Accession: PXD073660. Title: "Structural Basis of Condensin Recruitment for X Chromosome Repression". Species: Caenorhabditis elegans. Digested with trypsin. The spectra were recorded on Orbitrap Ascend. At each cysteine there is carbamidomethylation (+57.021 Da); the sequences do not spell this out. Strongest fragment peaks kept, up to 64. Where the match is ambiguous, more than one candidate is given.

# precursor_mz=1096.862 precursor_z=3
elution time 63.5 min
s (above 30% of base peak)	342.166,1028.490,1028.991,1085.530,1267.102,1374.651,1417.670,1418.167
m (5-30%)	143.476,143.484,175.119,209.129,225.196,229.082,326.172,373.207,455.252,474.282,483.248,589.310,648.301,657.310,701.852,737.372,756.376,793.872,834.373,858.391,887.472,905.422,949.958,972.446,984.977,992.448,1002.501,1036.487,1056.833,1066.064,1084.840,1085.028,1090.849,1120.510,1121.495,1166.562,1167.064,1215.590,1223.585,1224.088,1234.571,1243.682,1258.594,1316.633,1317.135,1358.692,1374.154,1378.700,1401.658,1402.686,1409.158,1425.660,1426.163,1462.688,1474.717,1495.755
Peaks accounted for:
1418.167 → y25^2 13C
1267.102 → y22^2
342.166 → b3
1028.991 → y18^2 13C
1417.670 → y25^2
1374.651 → b13-17
1028.490 → y18^2
1167.064 → y20^2 13C
1317.135 → y23^2 13C
1090.849 → prec-18^3
1224.088 → y21^2 13C
229.082 → b2
1085.028 → y19^2
657.310 → b6
474.282 → y3
1374.154 → y24^2
455.252 → b4
887.472 → y7
1243.682 → y10
1316.633 → y23^2
1215.590 → b11-18
1166.562 → y20^2
175.119 → y1
1120.510 → b10
1002.501 → y8
589.310 → y4
1409.158 → y25-17^2
1223.585 → y21^2
1495.755 → y12
1358.692 → y11
1258.594 → y22-17^2
756.376 → b7
984.977 → y17^2
Call: [Acetyl]-ADLLSDVSNYISADDTAHDLKDANIDWLR
Match probability: 85%
Theoretical neutral mass: 3287.5582 Da; Share of listed intensity explained: 62%; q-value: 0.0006; Source protein: Condensin complex subunit dpy-26 (dpy-26, G5EGE9); Residues: 235-263; Precursor neutral mass: 3287.564 Da; Order not shown by the fragments: A1-D2, A13-A17, L20-K21, A23-I25, W27-L28